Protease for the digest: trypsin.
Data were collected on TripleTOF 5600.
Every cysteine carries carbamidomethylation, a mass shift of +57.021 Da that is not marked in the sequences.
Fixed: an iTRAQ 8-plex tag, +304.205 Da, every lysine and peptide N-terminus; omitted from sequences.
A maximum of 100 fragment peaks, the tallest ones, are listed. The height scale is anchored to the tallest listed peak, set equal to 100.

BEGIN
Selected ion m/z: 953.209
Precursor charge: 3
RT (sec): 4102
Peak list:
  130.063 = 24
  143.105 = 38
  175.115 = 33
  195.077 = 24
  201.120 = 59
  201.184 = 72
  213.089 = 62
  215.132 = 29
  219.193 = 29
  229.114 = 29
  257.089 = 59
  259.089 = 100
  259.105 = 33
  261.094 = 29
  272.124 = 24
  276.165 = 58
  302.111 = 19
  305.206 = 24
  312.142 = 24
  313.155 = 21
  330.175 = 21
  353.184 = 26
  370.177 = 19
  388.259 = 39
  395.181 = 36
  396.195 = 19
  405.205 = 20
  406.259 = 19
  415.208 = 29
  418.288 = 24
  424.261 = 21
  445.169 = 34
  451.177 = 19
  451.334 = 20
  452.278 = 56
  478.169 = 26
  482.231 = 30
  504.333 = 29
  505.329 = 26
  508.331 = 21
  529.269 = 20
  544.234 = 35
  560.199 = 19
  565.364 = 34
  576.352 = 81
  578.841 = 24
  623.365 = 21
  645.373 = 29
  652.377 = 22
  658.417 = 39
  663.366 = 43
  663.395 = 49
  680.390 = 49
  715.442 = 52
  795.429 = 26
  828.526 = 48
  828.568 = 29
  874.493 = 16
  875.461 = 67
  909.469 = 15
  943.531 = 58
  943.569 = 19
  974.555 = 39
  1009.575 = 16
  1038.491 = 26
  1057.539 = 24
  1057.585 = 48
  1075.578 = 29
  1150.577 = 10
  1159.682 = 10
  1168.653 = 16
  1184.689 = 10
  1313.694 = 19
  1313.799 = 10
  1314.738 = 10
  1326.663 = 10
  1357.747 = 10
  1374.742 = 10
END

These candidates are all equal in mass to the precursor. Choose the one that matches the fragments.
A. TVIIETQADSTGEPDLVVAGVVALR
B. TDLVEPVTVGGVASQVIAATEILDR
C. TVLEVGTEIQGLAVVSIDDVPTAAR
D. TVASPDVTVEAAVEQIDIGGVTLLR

D

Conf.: high, 99%
Peak labels: 175.115 -> y1 | 658.417 -> y6 | 715.442 -> y7 | 828.526 -> y8 | 943.569 -> y9 | 1184.689 -> y11 | 406.259 -> b1 | 505.329 -> b2 | 576.352 -> b3 | 663.395 -> b4 | 875.461 -> b6 | 974.555 -> b7 | 1075.578 -> b8 | 1374.742 -> b11 | 645.373 -> b4-H2O | 1057.585 -> b8-H2O